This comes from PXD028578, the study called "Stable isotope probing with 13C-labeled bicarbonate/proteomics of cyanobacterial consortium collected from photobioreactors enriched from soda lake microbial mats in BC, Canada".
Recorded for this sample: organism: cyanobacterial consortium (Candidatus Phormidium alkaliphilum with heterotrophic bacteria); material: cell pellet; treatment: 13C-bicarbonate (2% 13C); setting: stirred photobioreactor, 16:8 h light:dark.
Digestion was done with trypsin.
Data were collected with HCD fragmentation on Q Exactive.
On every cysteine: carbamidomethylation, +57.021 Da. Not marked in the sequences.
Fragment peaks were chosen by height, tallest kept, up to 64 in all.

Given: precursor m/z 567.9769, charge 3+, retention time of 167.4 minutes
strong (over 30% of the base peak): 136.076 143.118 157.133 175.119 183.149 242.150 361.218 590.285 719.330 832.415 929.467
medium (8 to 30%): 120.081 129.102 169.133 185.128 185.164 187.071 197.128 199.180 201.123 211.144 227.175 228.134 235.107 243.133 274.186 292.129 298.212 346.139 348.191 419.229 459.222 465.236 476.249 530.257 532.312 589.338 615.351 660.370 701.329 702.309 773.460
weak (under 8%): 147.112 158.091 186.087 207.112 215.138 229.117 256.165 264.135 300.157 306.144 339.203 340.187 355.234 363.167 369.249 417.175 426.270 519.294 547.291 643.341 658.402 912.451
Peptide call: ALLQYALPIDNESVR [0.99]
Precursor error: -0.5 ppm | Explained intensity: 70% | Bonds covered: 11 of 14 | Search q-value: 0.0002 | Order not fixed by the main ion series: A1-L2, D10-E12
Ions assigned: 136.076 [immonium Y] | 157.133 [a_2] | 158.091 [y_1-NH3] | 175.119 [y_1] | 183.149 [internal LP-CO] | 185.128 [b_2] | 199.180 [internal LL-CO] | 201.123 [internal ID-CO] | 207.112 [internal YA-CO] | 211.144 [internal LP] | 227.175 [internal LL] | 229.117 [internal ID] | 235.107 [internal YA] | 242.150 [internal LQ] | 264.135 [internal QY-CO] | 274.186 [y_2] | 292.129 [internal QY] | 298.212 [b_3] | 348.191 [internal YAL] | 355.234 [internal LLQ] | 361.218 [y_3] | 363.167 [internal QYA] | 426.270 [b_4] | 465.236 [y_8++] | 476.249 [internal LQYA] | 589.338 [b_5] | 643.341 [b_6-NH3] | 660.370 [b_6] | 702.309 [y_6-NH3] | 719.330 [y_6] | 773.460 [b_7] | 832.415 [y_7] | 929.467 [y_8]